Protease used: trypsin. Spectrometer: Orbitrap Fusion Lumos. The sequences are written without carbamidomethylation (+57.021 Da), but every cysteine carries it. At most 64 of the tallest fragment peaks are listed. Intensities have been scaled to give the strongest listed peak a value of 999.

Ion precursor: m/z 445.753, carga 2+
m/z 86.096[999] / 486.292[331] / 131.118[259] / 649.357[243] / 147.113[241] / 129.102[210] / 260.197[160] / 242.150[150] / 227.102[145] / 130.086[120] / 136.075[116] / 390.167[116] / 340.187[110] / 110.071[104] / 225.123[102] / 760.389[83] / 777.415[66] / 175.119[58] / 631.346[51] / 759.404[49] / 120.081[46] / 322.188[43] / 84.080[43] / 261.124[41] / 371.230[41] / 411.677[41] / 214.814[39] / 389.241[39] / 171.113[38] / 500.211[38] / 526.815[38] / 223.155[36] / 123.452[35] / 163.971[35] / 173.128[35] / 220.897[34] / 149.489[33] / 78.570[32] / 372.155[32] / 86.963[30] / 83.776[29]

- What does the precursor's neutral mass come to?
  889.491 Da, the result of (m/z minus 1.00728) times 2.

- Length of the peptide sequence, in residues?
  Number of residues: 7.

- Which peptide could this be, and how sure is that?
  IQYPELK, very strong, 99%

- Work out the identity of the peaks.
  immonium L/I = 86.096, y4 = 486.292, y5 = 649.357, y1 = 147.113, y1-H2O = 129.102, y2 = 260.197, b2 = 242.150, int(PE) = 227.102, y1-NH3 = 130.086, immonium Y = 136.075, int(YPE) = 390.167, int(PEL) = 340.187, b2-NH3 = 225.123, y6-NH3 = 760.389, y6 = 777.415, y5-H2O = 631.346, y6-H2O = 759.404, immonium K-NH3 = 84.080, int(YP) = 261.124, y3-H2O = 371.230, y3 = 389.241, int(YPE-H2O) = 372.155

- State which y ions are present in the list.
  y1, y2, y3, y4, y5 and y6.

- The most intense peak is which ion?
  The signal at m/z 86.096 corresponds to immonium L/I, namely the immonium ion of leucine or isoleucine.